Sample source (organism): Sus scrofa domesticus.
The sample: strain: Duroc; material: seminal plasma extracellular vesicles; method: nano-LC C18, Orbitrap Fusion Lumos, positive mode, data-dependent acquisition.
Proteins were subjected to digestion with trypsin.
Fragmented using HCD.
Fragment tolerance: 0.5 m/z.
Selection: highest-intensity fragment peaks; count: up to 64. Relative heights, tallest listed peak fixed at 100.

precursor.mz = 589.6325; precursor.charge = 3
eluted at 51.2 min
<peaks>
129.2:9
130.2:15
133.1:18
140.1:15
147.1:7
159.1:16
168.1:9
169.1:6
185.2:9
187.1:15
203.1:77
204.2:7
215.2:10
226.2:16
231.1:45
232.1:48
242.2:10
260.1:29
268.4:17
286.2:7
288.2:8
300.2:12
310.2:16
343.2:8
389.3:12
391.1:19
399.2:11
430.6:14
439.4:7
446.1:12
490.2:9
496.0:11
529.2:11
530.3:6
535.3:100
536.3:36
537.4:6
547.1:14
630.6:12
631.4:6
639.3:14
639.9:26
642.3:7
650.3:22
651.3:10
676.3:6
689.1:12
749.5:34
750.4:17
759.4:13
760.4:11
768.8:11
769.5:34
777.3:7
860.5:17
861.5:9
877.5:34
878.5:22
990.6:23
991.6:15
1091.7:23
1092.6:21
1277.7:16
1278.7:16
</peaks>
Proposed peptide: TEC[+57.0215]VWTLQVDPKYK
Confidence in the match: firm, 99%
Could also be: none
Chemical formula: C80H123N19O24S; Precursor mass error: +2.7 ppm; Cleavages seen: 11 of 13; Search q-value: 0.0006; Residues whose order the peaks leave open: T1-E2, P11-K12
Peak annotations: [(129.2, "y1-18"), (130.2, "y1-17"), (147.1, "y1"), (159.1, "imm(W)"), (203.1, "a2"), (231.1, "b2"), (268.4, "y4^2"), (310.2, "y2"), (391.1, "b3"), (439.4, "y7^2"), (490.2, "b4"), (496.0, "y8^2"), (535.3, "y4"), (536.3, "y4 iso1"), (639.3, "y10^2"), (650.3, "y5"), (651.3, "y5 iso1"), (676.3, "b5"), (689.1, "y11^2"), (749.5, "y6"), (750.4, "y6 iso1"), (759.4, "b6-18"), (768.8, "y12^2"), (777.3, "b6"), (860.5, "y7-17"), (861.5, "y7-17 iso1"), (877.5, "y7"), (878.5, "y7 iso1"), (990.6, "y8"), (991.6, "y8 iso1"), (1091.7, "y9"), (1277.7, "y10")]